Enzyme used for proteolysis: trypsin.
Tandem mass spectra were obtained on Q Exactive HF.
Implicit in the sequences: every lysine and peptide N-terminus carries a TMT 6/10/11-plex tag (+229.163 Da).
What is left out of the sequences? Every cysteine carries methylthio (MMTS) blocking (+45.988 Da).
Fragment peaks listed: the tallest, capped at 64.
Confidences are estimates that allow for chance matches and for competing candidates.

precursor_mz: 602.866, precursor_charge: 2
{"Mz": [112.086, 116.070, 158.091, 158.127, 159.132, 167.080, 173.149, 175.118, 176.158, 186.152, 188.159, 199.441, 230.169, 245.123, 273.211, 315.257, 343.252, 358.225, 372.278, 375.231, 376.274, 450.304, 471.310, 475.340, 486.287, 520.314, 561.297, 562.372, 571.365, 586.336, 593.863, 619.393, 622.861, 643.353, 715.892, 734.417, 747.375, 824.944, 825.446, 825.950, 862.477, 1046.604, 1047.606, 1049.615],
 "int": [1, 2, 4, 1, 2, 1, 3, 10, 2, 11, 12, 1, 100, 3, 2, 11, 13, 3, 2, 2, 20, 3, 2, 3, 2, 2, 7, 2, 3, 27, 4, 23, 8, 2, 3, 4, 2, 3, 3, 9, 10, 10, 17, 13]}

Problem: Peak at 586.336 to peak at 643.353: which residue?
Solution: Gap: 57.017 | Match: glycine (G) | Residue mass: 57.021

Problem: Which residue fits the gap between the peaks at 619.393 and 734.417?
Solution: The peaks are 115.024 apart, matching aspartate (D) with residue mass 115.027.

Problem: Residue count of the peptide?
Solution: Residues: 7.

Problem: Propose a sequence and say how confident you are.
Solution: LQDGSVK 99%

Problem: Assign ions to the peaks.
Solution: 376.274 = y1 | 475.340 = y2 | 562.372 = y3 | 619.393 = y4 | 734.417 = y5 | 862.477 = y6 | 343.252 = b1 | 471.310 = b2 | 586.336 = b3 | 643.353 = b4 | 315.257 = a1 | 593.863 = p-18^2 | 230.169 = tag ion

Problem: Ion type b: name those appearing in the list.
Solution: b1, b2, b3 and b4.

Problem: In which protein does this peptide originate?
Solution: Protein-L-isoaspartate(D-aspartate) O-methyltransferase (Pcmt1, P23506, Mus musculus), residues 198 to 204; the same sequence is also encoded elsewhere (other genes: 1).